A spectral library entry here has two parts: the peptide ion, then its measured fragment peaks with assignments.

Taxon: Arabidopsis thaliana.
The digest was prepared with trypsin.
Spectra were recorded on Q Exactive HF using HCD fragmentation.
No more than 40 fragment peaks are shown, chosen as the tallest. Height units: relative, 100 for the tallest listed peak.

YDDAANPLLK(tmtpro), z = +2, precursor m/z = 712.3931
pico 451.319 intens. 100 [y1]
pico 774.540 intens. 70 [y4]
pico 136.076 intens. 63 [imm Y]
pico 564.403 intens. 52 [y2]
pico 394.124 intens. 33 [b3]
pico 302.098 intens. 22 [int DDA]
pico 230.170 intens. 20
pico 394.247 intens. 19
pico 110.072 intens. 18
pico 305.214 intens. 18 [whole tag]
pico 677.487 intens. 17 [y3]
pico 175.119 intens. 15
pico 183.149 intens. 13 [int PL-CO]
pico 679.320 intens. 13
pico 187.071 intens. 12 [int DA]
pico 212.103 intens. 12 [int NP]
pico 233.092 intens. 12
pico 211.144 intens. 11 [int PL]
pico 279.097 intens. 10 [b2]
pico 373.136 intens. 10 [int DDAA]
pico 388.287 intens. 9
pico 321.209 intens. 9
pico 331.092 intens. 8
pico 102.055 intens. 8
pico 465.161 intens. 7 [b4]
pico 420.139 intens. 7
pico 258.109 intens. 6 [int DAA]
pico 325.187 intens. 6 [int NPL]
pico 491.176 intens. 6
pico 450.316 intens. 6
pico 120.081 intens. 6
pico 419.155 intens. 6
pico 888.592 intens. 6
pico 891.429 intens. 6
pico 621.425 intens. 6
pico 169.097 intens. 6
pico 205.097 intens. 5
pico 550.387 intens. 5
pico 536.198 intens. 5 [b5]
pico 348.220 intens. 5
How sure: 0.99

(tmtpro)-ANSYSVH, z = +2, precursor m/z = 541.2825
pico 156.077 intens. 100 [y1]
pico 110.072 intens. 52 [imm H]
pico 577.326 intens. 20 [b3]
pico 136.076 intens. 17 [imm Y]
pico 509.796 intens. 17
pico 827.421 intens. 15 [b5]
pico 740.389 intens. 13 [b4]
pico 809.410 intens. 13 [b5-H2O]
pico 490.294 intens. 11 [b2]
pico 230.170 intens. 11
pico 376.251 intens. 10 [b1]
pico 175.119 intens. 9
pico 274.187 intens. 8
pico 712.394 intens. 8 [a4]
pico 305.214 intens. 8 [whole tag]
pico 863.466 intens. 7
pico 255.145 intens. 7 [y2]
pico 925.472 intens. 6
pico 392.246 intens. 6
pico 862.462 intens. 6
pico 924.474 intens. 5
pico 861.458 intens. 5
pico 799.427 intens. 5 [a5]
pico 410.256 intens. 4
pico 923.468 intens. 4
pico 549.332 intens. 4 [a3]
pico 559.315 intens. 4 [b3-H2O]
pico 457.241 intens. 4
pico 745.404 intens. 4
pico 338.182 intens. 3
pico 722.381 intens. 3 [b4-H2O]
pico 342.177 intens. 3 [y3]
pico 433.310 intens. 3
pico 102.055 intens. 3
pico 348.258 intens. 3 [a1]
pico 860.459 intens. 3
pico 419.257 intens. 3
pico 921.456 intens. 3
pico 237.134 intens. 2 [y2-H2O]
pico 232.177 intens. 2
How sure: 0.99

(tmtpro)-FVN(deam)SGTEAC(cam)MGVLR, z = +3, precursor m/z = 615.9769
pico 563.311 intens. 100
pico 428.262 intens. 73
pico 676.395 intens. 68
pico 175.119 intens. 40 [y1]
pico 741.425 intens. 39
pico 870.468 intens. 37
pico 452.283 intens. 37 [b1]
pico 451.320 intens. 36
pico 670.389 intens. 30
pico 173.129 intens. 26
pico 858.501 intens. 24
pico 102.056 intens. 24 [imm E]
pico 775.463 intens. 23
pico 806.401 intens. 23 [y7]
pico 201.124 intens. 23
pico 551.352 intens. 23 [b2]
pico 557.305 intens. 22
pico 444.293 intens. 22 [y4]
pico 305.214 intens. 21 [whole tag]
pico 545.301 intens. 20
pico 735.363 intens. 20 [y6]
pico 648.400 intens. 17
pico 183.113 intens. 17
pico 411.235 intens. 17
pico 418.299 intens. 17
pico 575.334 intens. 16 [y5]
pico 476.279 intens. 15
pico 429.754 intens. 15
pico 169.134 intens. 15
pico 120.081 intens. 15 [imm F]
pico 230.171 intens. 15
pico 666.378 intens. 14 [b3]
pico 1070.584 intens. 13
pico 535.317 intens. 12
pico 158.092 intens. 11 [y1-NH3]
pico 197.129 intens. 11
pico 753.409 intens. 10 [b4]
pico 271.177 intens. 10 [y2-NH3]
pico 876.520 intens. 10
pico 388.235 intens. 9
How sure: 0.99